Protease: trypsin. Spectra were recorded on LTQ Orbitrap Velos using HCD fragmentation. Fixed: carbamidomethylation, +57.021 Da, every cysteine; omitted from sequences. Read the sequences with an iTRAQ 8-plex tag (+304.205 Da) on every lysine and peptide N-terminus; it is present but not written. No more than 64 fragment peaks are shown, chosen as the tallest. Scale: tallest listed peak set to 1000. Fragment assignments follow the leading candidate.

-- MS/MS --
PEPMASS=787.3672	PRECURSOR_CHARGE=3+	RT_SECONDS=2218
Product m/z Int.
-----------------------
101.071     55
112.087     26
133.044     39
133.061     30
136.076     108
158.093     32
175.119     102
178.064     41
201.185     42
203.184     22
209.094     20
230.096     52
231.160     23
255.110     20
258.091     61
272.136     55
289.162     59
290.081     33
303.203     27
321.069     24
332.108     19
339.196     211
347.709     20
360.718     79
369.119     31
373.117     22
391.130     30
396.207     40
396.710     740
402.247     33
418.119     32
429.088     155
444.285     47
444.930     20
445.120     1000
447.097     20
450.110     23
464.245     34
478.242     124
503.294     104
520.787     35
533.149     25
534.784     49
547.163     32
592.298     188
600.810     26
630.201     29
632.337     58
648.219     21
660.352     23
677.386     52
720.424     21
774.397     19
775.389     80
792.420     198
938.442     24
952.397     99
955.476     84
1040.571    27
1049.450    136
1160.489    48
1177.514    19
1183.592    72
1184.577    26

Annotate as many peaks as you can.
396.710 -> b4++, 339.196 -> b3++, 792.420 -> b4+, 592.298 -> b7++, 1049.450 -> y8+, 478.242 -> b5++, 136.076 -> imm Y, 503.294 -> y4+, 175.119 -> y1+, 952.397 -> y7+, 955.476 -> b5+, 775.389 -> b4-NH3+, 1183.592 -> b7+, 258.091 -> int PC, 289.162 -> y2+, 632.337 -> y5+, 101.071 -> imm Q, 272.136 -> y2-NH3+, 230.096 -> int PC-CO, 677.386 -> b3+, 534.784 -> b6++, 1160.489 -> y9-NH3+, 133.044 -> imm C(cam), 290.081 -> int CE, 402.247 -> y3+, 158.093 -> y1-NH3+, 547.163 -> int PCCE, 418.119 -> int PCC, 391.130 -> int CET, 1184.577 -> b7+ isotope, 112.087 -> imm R-NH3, 938.442 -> b5-NH3+, 321.069 -> int CC, 231.160 -> b1++, 660.352 -> b3-NH3+, 450.110 -> int CCE, 373.117 -> int CET-H2O, 648.219 -> int PCCET, 1177.514 -> y9+, 332.108 -> int TDD, 774.397 -> b4-H2O+

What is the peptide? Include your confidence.
RTDDYLDQPCCETINR (prob. 0.99)

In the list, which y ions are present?
y1, y2, y3, y4, y5, y7, y8 and y9.